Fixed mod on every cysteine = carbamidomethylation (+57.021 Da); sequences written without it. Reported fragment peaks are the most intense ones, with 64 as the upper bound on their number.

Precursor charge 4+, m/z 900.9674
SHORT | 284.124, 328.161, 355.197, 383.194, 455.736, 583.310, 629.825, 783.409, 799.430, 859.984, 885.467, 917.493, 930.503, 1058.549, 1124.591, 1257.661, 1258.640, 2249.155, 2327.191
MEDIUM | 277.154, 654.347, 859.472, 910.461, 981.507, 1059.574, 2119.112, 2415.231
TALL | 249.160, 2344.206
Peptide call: LYPKEEVAQQAPEGVEDVLQTNIFNVMLNRR
P(correct): 0.90
Not ruled out: none
Formula: C158H254N44O50S
Calculated monoisotopic mass: 3599.8406 Da
Mass error: -0.0 ppm
Bond coverage: 8 of 30
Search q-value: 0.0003
Protein: Nitroreductase-like protein (NVIE_000110, A0A060HEY4)
Protein positions: 22-52
Order not shown by the fragments: L1-Y2, P3-V7, P12-E13, G14-V15, E16-R31
Labelled peaks:
m/z 981.507: y16^2+
m/z 1059.574: y18^2+
m/z 2344.206: y20
m/z 2415.231: y21
m/z 277.154: b2
m/z 859.472: b7
m/z 930.503: b8
m/z 1058.549: b9
m/z 1257.661: b11
m/z 885.467: y7-NH3
m/z 2327.191: y20-NH3
m/z 249.160: a2
m/z 284.124: int. PEG
m/z 328.161: int. AQQ
m/z 355.197: int. PKE
m/z 383.194: int. PEGV
m/z 583.310: int. PKEEV
m/z 654.347: int. PKEEVA

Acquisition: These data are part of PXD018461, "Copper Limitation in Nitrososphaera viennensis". Organism(s): Nitrososphaera viennensis EN76. The digest was prepared with trypsin. Analysis was carried out on Q Exactive Plus. These are deconvoluted peaks, so an ion of higher charge, the precursor included, can appear at its 1+ m/z.